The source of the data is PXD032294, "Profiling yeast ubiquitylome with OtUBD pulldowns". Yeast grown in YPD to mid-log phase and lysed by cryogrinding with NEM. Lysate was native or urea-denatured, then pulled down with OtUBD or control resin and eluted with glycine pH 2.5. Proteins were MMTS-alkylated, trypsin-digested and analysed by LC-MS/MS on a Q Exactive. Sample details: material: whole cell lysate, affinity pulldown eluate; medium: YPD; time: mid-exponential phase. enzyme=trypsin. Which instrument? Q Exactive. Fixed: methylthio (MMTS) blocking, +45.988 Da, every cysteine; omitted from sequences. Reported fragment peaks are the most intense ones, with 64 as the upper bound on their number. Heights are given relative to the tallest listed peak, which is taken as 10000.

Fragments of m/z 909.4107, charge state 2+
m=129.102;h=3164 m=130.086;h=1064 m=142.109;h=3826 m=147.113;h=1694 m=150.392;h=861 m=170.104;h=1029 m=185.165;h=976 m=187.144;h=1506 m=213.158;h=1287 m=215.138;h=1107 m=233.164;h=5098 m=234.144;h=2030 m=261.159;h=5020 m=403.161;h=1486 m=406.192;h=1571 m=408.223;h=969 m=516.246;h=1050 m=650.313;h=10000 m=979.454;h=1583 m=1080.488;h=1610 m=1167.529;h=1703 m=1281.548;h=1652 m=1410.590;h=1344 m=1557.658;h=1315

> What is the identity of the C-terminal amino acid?
That is lysine (K).

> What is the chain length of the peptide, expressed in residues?
Residues: 16.

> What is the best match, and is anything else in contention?
IFFENSTSNQPFGDSK
P(correct): 90%
Other candidates: n/a

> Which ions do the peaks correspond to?
147.113 = y1, 234.144 = y2, 406.192 = y4, 650.313 = y6, 979.454 = y9, 1080.488 = y10, 1167.529 = y11, 1281.548 = y12, 1410.590 = y13, 1557.658 = y14, 261.159 = b2, 408.223 = b3, 129.102 = y1-H2O, 130.086 = y1-NH3, 233.164 = a2

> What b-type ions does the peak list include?
b2 and b3.

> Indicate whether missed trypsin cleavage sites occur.
None present.